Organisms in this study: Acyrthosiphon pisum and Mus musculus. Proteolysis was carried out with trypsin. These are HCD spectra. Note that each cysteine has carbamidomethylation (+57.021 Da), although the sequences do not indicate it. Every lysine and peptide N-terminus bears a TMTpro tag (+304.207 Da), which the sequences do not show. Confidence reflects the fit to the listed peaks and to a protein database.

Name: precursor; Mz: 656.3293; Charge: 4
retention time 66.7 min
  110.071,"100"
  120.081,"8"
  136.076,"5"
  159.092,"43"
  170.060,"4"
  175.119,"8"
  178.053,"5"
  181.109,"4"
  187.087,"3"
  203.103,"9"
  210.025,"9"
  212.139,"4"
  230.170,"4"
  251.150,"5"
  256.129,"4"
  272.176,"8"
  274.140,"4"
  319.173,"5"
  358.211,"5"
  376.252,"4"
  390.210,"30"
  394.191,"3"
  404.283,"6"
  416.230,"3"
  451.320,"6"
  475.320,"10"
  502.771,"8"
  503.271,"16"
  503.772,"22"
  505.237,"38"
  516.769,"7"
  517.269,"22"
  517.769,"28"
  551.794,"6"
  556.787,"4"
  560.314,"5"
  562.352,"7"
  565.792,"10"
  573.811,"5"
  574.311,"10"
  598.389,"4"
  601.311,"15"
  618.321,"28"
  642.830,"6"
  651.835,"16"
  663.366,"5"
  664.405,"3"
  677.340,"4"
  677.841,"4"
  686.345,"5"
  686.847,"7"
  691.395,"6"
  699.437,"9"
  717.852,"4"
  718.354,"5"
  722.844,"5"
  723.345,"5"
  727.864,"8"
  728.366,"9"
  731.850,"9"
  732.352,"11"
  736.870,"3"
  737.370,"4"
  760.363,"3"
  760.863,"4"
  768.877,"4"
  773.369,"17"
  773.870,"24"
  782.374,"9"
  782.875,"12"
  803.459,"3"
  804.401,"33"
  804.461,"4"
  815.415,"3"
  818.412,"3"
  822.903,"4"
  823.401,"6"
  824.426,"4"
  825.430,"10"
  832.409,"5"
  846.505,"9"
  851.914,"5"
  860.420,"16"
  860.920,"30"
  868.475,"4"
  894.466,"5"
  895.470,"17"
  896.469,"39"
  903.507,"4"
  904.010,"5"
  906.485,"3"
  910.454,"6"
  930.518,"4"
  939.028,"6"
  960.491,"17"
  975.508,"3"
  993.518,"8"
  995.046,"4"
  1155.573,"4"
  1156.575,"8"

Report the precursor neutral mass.
2621.288 Da, obtained as 4 × (m/z − 1.00728).

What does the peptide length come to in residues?
22 residues.

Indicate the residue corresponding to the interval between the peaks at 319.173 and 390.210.
The distance between the peaks is 71.037, which fits the residue mass of alanine (A), 71.037.

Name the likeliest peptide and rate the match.
VASEQSSHATCTVGVWIDAGSR [0.99]

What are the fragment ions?
m/z 110.07: immonium H
m/z 159.09: immonium W
m/z 175.12: y1+
m/z 319.17: y3+
m/z 390.21: y4+
m/z 394.19: y7-NH3++
m/z 404.28: b1+
m/z 475.32: b2+
m/z 505.24: y5+
m/z 556.79: b8-H2O++
m/z 562.35: b3+
m/z 565.79: b8++
m/z 601.31: b9++
m/z 618.32: y6+
m/z 642.83: b10-H2O++
m/z 651.84: b10++
m/z 691.40: b4+
m/z 722.84: b11-H2O++
m/z 723.35: b11-H2O++ isotope
m/z 731.85: b11++
m/z 732.35: b11++ isotope
m/z 773.37: b12-H2O++
m/z 773.87: b12-H2O++ isotope
m/z 782.37: b12++
m/z 782.88: b12++ isotope
m/z 804.40: y7+
m/z 822.90: b13-H2O++
m/z 823.40: b13-NH3++
m/z 860.42: b14++
m/z 860.92: b14++ isotope
m/z 906.49: b6+
m/z 960.49: y9+
m/z 975.51: b7-H2O+
m/z 993.52: b7+

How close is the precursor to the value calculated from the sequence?
Calculation gives m/z 656.3280, hence an error of +2.0 ppm.

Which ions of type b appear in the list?
b1, b2, b3, b4, b6, b7, b8, b9, b10, b11, b12 and b14.

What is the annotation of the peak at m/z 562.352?
Peak m/z 562.352 -> b3+: the first 3 residues (VAS), charge 1+.